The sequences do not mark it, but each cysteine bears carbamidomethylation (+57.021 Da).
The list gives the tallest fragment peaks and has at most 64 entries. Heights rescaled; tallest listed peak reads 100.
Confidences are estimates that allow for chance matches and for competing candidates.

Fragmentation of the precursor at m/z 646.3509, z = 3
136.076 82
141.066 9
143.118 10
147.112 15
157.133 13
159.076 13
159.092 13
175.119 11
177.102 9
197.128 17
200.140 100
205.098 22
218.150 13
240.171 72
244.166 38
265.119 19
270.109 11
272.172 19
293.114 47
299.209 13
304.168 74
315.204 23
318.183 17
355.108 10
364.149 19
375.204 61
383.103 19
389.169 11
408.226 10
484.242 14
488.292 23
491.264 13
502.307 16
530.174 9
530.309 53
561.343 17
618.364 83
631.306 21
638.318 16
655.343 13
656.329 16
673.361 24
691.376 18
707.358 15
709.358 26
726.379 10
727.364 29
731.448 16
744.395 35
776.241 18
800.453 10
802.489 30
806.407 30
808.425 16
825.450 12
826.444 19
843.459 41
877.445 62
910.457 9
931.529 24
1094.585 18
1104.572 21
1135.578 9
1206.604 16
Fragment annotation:
244.166 y2 +KP
315.204 y3 +A
561.343 y5 +FV
618.364 y6 +G
731.448 y7 +I
802.489 y8 +A
931.529 y9 +E
1094.585 y10 +Y
159.076 b2 +AS
389.169 b4 +ET
673.361 b6 +LK[+43.0058]
744.395 b7 +A
843.459 b8 +V
1135.578 b10 +YE
1206.604 b11 +A
141.066 b2-H2O
270.109 b3-H2O
484.242 b5-H2O
655.343 b6-H2O
656.329 b6-NH3
726.379 b7-H2O
727.364 b7-NH3
826.444 b8-NH3
299.209 internal-VAK
304.168 internal-GFV
318.183 internal-IGF
364.149 internal-YEA
375.204 internal-GFVA
136.076 imm Y
Peptide matches:
- ASETLK[+43.0058]AVYEAIGFVAKP - 0.90
Modifications: carbamylation on K6
Formula: C89H141N21O27
Theoretical neutral mass: 1936.0306 Da
Share of listed intensity explained: 49%
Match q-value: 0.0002
Neutral mass: 1936.031 Da
Residues whose order the peaks leave open: A1-S2, E3-T4, L5-K6, F14-V15, K17-P18

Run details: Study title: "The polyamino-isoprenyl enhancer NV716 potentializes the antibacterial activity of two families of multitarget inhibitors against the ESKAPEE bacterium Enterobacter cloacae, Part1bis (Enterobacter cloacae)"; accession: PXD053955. The sample originates from Enterobacter cloacae. Conditions of this sample: strain: ATCC 23355; material: cell lysate; extract: streptavidin enrichment of click-labelled proteins. Cleaved with trypsin. Note that the instrument was Q Exactive Plus. The software merged each recognised isotope cluster into one peak at charge 1.